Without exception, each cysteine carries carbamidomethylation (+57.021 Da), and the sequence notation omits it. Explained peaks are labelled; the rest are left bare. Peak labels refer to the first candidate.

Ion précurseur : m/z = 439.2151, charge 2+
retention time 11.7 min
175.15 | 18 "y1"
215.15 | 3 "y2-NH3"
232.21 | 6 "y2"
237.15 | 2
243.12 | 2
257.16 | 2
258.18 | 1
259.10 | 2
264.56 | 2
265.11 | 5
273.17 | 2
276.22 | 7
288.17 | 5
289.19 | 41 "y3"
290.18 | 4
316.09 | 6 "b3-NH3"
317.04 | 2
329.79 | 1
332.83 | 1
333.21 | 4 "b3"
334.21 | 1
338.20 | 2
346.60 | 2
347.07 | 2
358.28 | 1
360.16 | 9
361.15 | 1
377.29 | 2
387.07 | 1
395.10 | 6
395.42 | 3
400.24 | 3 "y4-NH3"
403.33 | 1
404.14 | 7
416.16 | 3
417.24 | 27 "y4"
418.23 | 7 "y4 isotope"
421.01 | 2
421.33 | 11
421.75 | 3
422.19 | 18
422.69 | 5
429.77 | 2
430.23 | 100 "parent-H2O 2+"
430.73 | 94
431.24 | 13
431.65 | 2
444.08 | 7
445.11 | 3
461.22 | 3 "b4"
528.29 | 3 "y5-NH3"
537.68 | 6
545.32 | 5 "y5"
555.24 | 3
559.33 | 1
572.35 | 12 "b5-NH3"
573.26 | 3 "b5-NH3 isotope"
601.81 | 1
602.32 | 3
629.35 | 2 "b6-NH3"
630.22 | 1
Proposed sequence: QGFQQGGR [98%]
Modifications: none; Calculated mass: 876.4202 Da; Matched intensity: 49%; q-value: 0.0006; Source protein: Polyadenylate-binding protein (AB1Y20_007523, A0AB34IY51); Organism: Prymnesium parvum

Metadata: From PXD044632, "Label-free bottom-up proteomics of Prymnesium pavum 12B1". The material is from Prymnesium parvum. Recorded for this sample: strain: 12B1; material: lyophilized cell pellet; extract: tryptic peptides (urea/SDS lysate). Peptides were produced with trypsin as the protease. Fragmentation was carried out by CID, with Orbitrap Fusion as the instrument. Fragment m/z values are accurate only to about 0.5.